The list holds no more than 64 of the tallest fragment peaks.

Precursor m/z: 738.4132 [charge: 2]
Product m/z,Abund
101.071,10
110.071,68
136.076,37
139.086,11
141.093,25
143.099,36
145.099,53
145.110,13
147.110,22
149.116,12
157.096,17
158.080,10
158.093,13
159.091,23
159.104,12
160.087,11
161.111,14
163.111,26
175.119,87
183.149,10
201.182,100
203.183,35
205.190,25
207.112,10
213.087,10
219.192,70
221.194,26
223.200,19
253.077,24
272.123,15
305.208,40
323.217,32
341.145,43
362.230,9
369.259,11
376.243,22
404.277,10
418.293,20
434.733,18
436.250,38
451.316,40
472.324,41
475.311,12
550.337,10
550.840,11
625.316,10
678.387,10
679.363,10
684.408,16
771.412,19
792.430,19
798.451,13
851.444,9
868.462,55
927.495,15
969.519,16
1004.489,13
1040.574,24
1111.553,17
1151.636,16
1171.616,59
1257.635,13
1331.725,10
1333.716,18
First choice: [+304.2054]-MLENPDLIAR, 99%
PTMs: an iTRAQ 8-plex tag on the N-terminus
Chemical formula: C57[13C]7H110N17[15N]O19S
Share of listed intensity explained: 19%
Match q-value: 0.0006
Residues whose order the peaks leave open: P5-D6, L7-A9
Fragment annotation:
175.12  y1
472.32  y4
684.41  y6
798.45  y7
927.50  y8
1040.57  y9
436.25  b1
678.39  b3
792.43  b4
1004.49  b6
158.09  y1-NH3

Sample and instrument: Source organism: Penaeus vannamei. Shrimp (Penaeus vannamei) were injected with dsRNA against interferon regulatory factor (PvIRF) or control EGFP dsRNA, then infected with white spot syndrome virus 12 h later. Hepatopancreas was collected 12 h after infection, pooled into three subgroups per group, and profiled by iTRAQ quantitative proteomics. Experimental condition: material: hepatopancreas; treatment: white spot syndrome virus infection; time: 12 h post infection. Peptides were produced with trypsin as the protease. Which instrument? Q Exactive HF.